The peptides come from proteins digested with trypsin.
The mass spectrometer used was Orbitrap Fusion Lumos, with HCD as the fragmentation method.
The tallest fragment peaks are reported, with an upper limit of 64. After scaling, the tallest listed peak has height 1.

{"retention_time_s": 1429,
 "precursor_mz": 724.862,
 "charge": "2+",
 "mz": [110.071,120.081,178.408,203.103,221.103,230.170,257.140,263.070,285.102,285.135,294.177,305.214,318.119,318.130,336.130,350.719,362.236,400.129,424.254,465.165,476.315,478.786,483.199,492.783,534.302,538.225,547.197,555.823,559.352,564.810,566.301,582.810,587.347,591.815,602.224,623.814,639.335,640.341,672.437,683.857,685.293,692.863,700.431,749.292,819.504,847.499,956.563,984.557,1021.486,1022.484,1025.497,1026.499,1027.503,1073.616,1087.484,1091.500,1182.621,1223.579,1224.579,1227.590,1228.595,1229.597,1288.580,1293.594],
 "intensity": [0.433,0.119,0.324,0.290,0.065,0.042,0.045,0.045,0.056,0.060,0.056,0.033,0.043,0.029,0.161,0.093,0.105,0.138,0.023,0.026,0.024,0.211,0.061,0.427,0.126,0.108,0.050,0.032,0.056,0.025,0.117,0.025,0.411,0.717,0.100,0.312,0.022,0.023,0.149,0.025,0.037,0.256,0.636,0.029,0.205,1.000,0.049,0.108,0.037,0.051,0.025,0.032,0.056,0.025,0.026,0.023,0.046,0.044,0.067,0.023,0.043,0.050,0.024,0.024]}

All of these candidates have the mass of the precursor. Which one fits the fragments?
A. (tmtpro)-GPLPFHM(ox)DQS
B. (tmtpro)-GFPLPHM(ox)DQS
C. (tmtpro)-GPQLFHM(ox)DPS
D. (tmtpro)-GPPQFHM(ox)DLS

C, namely (tmtpro)-GPQLFHM(ox)DPS. Totals of matched b and y ions: 2 for A, 2 for B, 14 for C and 2 for D.

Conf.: 99%
Matched peaks:
110.071	immonium H
120.081	immonium F
203.103	y2
257.140	internal FH-CO
263.070	internal M(ox)D
285.102	internal HM(ox)
285.135	internal FH
305.214	whole tag
318.130	y3
362.236	b1
400.129	internal HM(ox)D
465.165	y4
492.783	b6++
538.225	y5-CH4SO
547.197	internal FHM(ox)D
559.352	a3
566.301	b7++
587.347	b3
602.224	y5
623.814	b8++
672.437	a4
685.293	y6-CH4SO
692.863	precursor-CH4SO++
700.431	b4
749.292	y6
819.504	a5
847.499	b5
956.563	a6
984.557	b6
1087.484	y9
1182.621	b8-CH4SO
1229.597	b8-NH3